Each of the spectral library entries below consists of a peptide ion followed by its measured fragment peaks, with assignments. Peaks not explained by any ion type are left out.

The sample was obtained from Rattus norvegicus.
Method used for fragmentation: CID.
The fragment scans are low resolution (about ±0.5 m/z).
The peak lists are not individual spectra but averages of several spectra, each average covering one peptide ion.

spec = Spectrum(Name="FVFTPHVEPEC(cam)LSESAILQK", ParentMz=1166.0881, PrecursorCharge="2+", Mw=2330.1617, msms=[
    (659.4,11,"y6"),
    (810.3,15,"b7-H2O"),
    (828.4,20,"b7"),
    (829.5,9,"b7 M+1"),
    (875.4,14,"y8"),
    (919.2,86,"y16 2+"),
    (939.4,20,"b8-H2O"),
    (940.4,9,"b8-H2O M+1"),
    (957.4,38,"b8"),
    (958.4,22,"b8 M+1"),
    (988.5,8,"y9"),
    (1092.6,8,"y19 2+"),
    (1148.5,39,"y10"),
    (1149.6,15,"y10 M+1"),
    (1374.6,100,"y12"),
    (1375.6,62,"y12 M+1"),
    (1485.6,18,"y13-H2O"),
    (1503.6,58,"y13"),
    (1504.6,39,"y13 M+1"),
    (1602.6,19,"y14"),
    (1603.6,15,"y14 M+1"),
    (1672.7,9,"b14"),
    (1673.8,9,"b14 M+1"),
    (1739.7,8,"y15"),
    (1740.8,9,"y15 M+1"),
    (1830.7,8,"b16"),
    (1836.8,27,"y16"),
    (1837.8,24,"y16 M+1"),
    (1943.8,19,"b17"),
    (1944.8,21,"b17 M+1")
])
Certainty: high

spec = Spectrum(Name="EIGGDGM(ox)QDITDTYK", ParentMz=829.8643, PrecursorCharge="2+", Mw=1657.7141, msms=[
    (310.2,5,"y2"),
    (411.3,11,"y3"),
    (454.2,3,"b5-H2O"),
    (511.3,5,"b6-H2O"),
    (526.3,21,"y4"),
    (527.3,4,"y4 M+1"),
    (594.4,4,"y10 2+"),
    (609.4,4,"y5-H2O"),
    (627.3,59,"y5"),
    (628.4,14,"y5 M+1"),
    (658.2,10,"b7-H2O"),
    (659.3,5,"b7-H2O M+1"),
    (680.5,9,"y12 2+"),
    (700.1,25,"y13-H2O 2+"),
    (709.1,100,"y13 2+"),
    (740.4,13,"y6"),
    (741.4,5,"y6 M+1"),
    (855.4,21,"y7"),
    (856.4,8,"y7 M+1"),
    (901.3,13,"b9-H2O"),
    (965.5,3,"y8-H2O"),
    (966.5,8,"y8-NH3"),
    (967.5,3,"y8-NH3 M+1"),
    (983.5,18,"y8"),
    (984.5,7,"y8 M+1"),
    (1014.3,15,"b10-H2O"),
    (1032.4,6,"b10"),
    (1115.4,7,"b11-H2O"),
    (1130.5,5,"y9"),
    (1187.5,22,"y10"),
    (1188.5,11,"y10 M+1"),
    (1248.4,3,"b12"),
    (1302.5,4,"y11"),
    (1331.5,6,"b13-H2O"),
    (1416.6,6,"y13"),
    (1417.6,4,"y13 M+1")
])
Certainty: high

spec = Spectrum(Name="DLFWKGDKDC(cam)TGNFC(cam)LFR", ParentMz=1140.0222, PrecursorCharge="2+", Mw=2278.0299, msms=[
    (562.3,7,"b4"),
    (595.4,7,"y4"),
    (742.4,7,"y5"),
    (747.4,5,"b6"),
    (862.3,24,"b7"),
    (913.4,14,"y7"),
    (952.4,28,"y15 2+"),
    (990.4,9,"b8"),
    (1014.4,11,"y8"),
    (1026.2,20,"y16 2+"),
    (1077.4,7,"a9"),
    (1082.7,100,"y17 2+"),
    (1087.5,25,"b9-H2O"),
    (1088.3,15,"b9-H2O M+1"),
    (1105.5,28,"b9"),
    (1106.5,14,"b9 M+1"),
    (1174.4,65,"y9"),
    (1175.5,26,"y9 M+1"),
    (1289.4,33,"y10"),
    (1290.5,18,"y10 M+1"),
    (1417.6,58,"y11"),
    (1418.6,34,"y11 M+1"),
    (1532.5,12,"y12"),
    (1533.6,6,"y12 M+1"),
    (1572.6,7,"y13-NH3"),
    (1589.5,72,"y13"),
    (1590.6,38,"y13 M+1"),
    (1717.7,10,"y14"),
    (1718.7,6,"y14 M+1")
])
Certainty: high